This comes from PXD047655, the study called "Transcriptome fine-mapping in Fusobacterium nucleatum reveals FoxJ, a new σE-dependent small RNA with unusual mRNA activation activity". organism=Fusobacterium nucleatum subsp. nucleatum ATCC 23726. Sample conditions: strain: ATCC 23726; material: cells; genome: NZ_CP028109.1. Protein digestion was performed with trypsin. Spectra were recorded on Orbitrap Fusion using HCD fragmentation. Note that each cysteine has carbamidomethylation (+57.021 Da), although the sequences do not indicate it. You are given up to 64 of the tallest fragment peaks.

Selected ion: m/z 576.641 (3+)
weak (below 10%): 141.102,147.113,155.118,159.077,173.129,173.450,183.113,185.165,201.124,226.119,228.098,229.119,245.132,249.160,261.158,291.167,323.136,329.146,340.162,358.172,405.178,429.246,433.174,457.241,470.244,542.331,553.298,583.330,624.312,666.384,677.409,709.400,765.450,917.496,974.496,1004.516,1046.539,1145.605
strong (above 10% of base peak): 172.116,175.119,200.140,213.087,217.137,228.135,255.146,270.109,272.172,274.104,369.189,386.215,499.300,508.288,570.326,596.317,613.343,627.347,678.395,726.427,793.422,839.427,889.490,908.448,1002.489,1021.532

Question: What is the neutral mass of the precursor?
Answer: It is 1726.901 Da, since (m/z − 1.00728) × 3 gives that value.

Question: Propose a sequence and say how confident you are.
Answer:
  KNDVLGPDYLNLNPR | secure, 99%

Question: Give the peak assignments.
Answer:
  175.119 y1 +R
  272.172 y2 +P
  386.215 y3 +N
  499.300 y4 +L
  613.343 y5 +N
  726.427 y6 +L
  889.490 y7 +Y
  1004.516 y8 +D
  358.172 b3 +KND
  457.241 b4 +V
  570.326 b5 +L
  627.347 b6 +G
  839.427 b8 +PD
  1002.489 b9 +Y
  255.146 y2-NH3
  369.189 y3-NH3
  596.317 y5-NH3
  709.400 y6-NH3
  226.119 b2-NH3
  340.162 b3-H2O
  553.298 b5-NH3
  429.246 a4
  542.331 a5
  974.496 a9
  200.140 LN-CO internal
  213.087 PD internal
  228.135 LN internal
  270.109 GPD internal
  329.146 NDV internal
  433.174 GPDY internal
Probable second peptide in the scan: MLDDGIGYLR [z=2] - b2 245.132, y4 508.288, y6 678.395, y7 793.422, y8 908.448, y9 1021.532